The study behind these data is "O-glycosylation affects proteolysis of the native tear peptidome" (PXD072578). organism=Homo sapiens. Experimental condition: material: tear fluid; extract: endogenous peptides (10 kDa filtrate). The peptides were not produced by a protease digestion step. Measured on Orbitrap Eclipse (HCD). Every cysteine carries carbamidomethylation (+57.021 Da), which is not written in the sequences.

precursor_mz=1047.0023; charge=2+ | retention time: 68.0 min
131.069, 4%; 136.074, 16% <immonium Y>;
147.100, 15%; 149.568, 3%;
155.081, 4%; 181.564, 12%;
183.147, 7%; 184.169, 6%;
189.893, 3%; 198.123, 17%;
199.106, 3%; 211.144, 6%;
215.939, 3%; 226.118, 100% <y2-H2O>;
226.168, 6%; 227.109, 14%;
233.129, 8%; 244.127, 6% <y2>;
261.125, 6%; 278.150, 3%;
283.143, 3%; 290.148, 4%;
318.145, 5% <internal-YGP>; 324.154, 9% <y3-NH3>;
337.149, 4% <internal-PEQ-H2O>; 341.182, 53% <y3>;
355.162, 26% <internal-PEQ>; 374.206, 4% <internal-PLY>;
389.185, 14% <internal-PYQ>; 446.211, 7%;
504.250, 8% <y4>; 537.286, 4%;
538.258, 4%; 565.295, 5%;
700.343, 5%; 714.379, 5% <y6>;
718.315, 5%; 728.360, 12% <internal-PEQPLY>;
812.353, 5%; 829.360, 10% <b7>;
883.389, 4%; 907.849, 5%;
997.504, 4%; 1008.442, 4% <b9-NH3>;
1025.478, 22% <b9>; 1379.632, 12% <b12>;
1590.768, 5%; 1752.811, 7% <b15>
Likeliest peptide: YGYGPYQPVPEQPLYPQP
Chance of being right: 90%
Mods: none | Calculated monoisotopic mass: 2091.9942 Da | Intensity explained: 64% | Cleavages seen: 6 of 17 | Species: Homo sapiens | Order not fixed by the main ion series: Y1-Q7, P8-V9, P10-Q12, P13-L14, Q17-P18